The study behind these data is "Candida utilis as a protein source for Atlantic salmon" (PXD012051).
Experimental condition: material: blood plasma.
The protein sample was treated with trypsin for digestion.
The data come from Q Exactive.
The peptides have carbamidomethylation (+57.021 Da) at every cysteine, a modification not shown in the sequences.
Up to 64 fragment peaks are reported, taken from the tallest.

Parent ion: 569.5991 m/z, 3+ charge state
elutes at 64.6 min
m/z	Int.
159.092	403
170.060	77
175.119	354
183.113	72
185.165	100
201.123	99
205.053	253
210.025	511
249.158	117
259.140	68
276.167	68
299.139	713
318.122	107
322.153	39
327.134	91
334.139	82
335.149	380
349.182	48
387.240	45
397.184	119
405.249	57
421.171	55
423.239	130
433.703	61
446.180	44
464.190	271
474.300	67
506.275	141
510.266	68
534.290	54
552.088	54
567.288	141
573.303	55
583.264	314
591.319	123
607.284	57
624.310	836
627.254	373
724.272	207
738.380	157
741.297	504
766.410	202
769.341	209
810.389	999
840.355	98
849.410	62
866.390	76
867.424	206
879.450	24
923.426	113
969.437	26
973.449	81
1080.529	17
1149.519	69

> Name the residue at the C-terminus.
R = arginine.

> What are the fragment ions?
- y_1 +R, 175.119
- y_2 +C, 335.149
- y_3 +E, 464.190
- y_4 +Y, 627.254
- y_5 +N, 741.297
- y_6 +V, 840.355
- b_3 +KYI, 405.249
- b_4 +E, 534.290
- b_5 +G, 591.319
- b_6 +F, 738.380
- b_7 +E, 867.424
- b_9 +VN, 1080.529
- y_2-NH3, 318.122
- y_3-H2O, 446.180
- y_5-NH3, 724.272
- b_3-H2O, 387.240
- b_4-NH3++, 259.140
- b_5-H2O, 573.303
- b_7-H2O, 849.410
- EGF internal, 334.139

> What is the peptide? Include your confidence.
KYIEGFEVNYECR
Match confidence: 0.99
Alternatives: none

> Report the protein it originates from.
Complement factor H (LOC106595673, A0ABM3CBC1), residues 598 to 610; number of other genes with the same peptide: 2.

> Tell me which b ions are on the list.
b3, b4, b5, b6, b7 and b9.

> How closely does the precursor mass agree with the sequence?
Error in ppm: -0.9 (calculated m/z 569.5996).

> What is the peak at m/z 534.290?
m/z 534.290 is b_4: the first 4 residues (KYIE), charge 1+.